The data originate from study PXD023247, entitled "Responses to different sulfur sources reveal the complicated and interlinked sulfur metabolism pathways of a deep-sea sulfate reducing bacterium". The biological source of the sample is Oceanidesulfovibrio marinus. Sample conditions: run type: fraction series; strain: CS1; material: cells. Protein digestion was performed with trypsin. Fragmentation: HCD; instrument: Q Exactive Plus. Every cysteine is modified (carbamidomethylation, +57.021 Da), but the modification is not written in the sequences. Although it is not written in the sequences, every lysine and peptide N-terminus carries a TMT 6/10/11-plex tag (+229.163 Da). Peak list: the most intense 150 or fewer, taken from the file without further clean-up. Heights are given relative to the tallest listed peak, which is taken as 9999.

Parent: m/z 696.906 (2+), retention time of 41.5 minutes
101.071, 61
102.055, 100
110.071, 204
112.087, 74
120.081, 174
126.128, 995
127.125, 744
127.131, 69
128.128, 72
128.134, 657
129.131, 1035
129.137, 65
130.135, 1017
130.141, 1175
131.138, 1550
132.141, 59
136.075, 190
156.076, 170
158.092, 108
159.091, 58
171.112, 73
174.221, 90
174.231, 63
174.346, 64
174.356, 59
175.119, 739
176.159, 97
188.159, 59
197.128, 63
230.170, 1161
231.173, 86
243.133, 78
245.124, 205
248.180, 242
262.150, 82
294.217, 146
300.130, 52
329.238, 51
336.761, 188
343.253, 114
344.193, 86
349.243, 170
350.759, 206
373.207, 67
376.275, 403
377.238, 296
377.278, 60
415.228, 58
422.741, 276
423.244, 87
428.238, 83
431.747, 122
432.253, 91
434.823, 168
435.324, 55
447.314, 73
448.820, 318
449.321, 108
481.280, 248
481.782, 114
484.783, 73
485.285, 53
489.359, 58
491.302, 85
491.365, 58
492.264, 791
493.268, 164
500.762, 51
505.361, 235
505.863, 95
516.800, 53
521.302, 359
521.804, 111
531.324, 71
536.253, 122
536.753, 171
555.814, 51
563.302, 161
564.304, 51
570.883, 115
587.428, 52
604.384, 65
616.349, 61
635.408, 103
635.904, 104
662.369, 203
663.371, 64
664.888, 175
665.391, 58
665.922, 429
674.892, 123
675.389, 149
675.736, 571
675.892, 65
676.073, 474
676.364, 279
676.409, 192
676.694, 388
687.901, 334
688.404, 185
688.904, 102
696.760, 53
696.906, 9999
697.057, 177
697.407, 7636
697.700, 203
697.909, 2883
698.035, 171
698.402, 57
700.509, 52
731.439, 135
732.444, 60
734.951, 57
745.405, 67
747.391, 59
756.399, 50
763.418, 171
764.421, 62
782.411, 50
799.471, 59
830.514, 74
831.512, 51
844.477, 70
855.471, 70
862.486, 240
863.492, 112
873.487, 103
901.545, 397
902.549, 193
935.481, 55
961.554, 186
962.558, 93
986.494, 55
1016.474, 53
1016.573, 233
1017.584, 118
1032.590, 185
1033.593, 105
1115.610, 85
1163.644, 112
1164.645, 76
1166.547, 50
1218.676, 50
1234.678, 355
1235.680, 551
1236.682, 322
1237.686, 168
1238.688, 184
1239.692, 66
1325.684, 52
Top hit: FDAVTVVAVSR (confidence 0.99)
Modified residues: only the fixed ones
Chemical formula: C60[13C]4H106N15[15N]O18
Calculated monoisotopic mass: 1391.7976 Da
Share of listed intensity explained: 73%
Cleavages seen: 10 of 10
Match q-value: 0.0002
Observed mass: 1391.797 Da
Order not fixed by the main ion series: none
What each peak is: 112.087 (R-NH3 immonium), 120.081 (F immonium), 126.128 (reporter), 127.125 (reporter), 127.131 (reporter), 128.128 (reporter), 128.134 (reporter), 129.131 (reporter), 129.137 (reporter), 130.135 (reporter), 130.141 (reporter), 131.138 (reporter), 132.141 (reporter 13C), 158.092 (y1-NH3), 175.119 (y1), 230.170 (intact tag), 231.173 (intact tag 13C), 245.124 (y2-NH3), 262.150 (y2), 344.193 (y3-NH3), 349.243 (a1), 377.238 (b1), 415.228 (y4-NH3), 492.264 (b2), 493.268 (b2 13C), 531.324 (y5), 563.302 (b3), 564.304 (b3 13C), 662.369 (b4), 663.371 (b4 13C), 687.901 (prec-H2O 2+), 688.404 (prec-H2O 2+ 13C), 688.904 (prec-H2O 2+ 13C2), 696.906 (prec 2+), 697.407 (prec 2+ 13C), 697.909 (prec 2+ 13C2), 731.439 (y7), 732.444 (y7 13C), 745.405 (b5-H2O), 763.418 (b5), 764.421 (b5 13C), 830.514 (y8), 831.512 (y8 13C), 844.477 (b6-H2O), 862.486 (b6), 863.492 (b6 13C), 901.545 (y9), 902.549 (y9 13C), 961.554 (b7), 962.558 (b7 13C), 1016.573 (y10), 1017.584 (y10 13C), 1032.590 (b8), 1033.593 (b8 13C)